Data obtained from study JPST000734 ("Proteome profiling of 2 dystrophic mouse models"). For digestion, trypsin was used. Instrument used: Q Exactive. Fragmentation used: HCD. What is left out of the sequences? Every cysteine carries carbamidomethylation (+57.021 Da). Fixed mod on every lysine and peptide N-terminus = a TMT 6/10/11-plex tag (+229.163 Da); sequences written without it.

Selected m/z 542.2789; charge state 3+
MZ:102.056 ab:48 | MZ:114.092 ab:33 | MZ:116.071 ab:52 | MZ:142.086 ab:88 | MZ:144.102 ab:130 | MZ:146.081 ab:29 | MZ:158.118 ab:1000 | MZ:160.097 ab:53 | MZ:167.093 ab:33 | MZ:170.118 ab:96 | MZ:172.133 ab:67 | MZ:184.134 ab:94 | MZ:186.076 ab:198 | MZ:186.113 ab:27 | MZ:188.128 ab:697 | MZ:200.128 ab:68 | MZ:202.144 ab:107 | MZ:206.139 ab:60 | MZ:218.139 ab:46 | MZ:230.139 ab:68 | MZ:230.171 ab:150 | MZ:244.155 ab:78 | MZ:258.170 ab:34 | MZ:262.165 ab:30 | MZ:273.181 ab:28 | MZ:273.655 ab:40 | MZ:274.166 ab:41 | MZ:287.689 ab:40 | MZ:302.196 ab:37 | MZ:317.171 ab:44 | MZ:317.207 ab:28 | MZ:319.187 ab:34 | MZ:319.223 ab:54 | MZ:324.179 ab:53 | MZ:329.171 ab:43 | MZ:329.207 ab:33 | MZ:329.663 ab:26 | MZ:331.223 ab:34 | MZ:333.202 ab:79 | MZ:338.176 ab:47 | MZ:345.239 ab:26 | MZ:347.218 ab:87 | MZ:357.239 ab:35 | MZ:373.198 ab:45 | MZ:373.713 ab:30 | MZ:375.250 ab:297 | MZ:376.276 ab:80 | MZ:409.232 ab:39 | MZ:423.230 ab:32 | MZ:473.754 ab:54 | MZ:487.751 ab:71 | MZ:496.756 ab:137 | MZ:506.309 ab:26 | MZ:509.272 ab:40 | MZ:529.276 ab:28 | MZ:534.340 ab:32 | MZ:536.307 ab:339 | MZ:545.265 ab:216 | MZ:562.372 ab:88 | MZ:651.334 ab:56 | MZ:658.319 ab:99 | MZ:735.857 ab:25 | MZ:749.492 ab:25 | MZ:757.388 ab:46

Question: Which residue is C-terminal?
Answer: K, lysine.

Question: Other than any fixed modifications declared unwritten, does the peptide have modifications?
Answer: Yes, namely deamidation on N7.

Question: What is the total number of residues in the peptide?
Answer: The peptide is 9 residues long.

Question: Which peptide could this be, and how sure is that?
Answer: CREVAEN[Deamidated]CK
Confidence: very strong, 99%
Other possibilities: none found

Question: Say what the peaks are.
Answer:
m/z 102.056: E immonium
m/z 230.171: intact tag
m/z 273.655: b2²⁺
m/z 329.171: b3-H2O²⁺
m/z 329.663: b3-NH3²⁺
m/z 338.176: b3²⁺
m/z 376.276: y1
m/z 423.230: b5²⁺
m/z 487.751: b6²⁺
m/z 529.276: b2-NH3
m/z 536.307: y2
m/z 545.265: b7²⁺
m/z 651.334: y3
m/z 658.319: b3-NH3
m/z 757.388: b4-NH3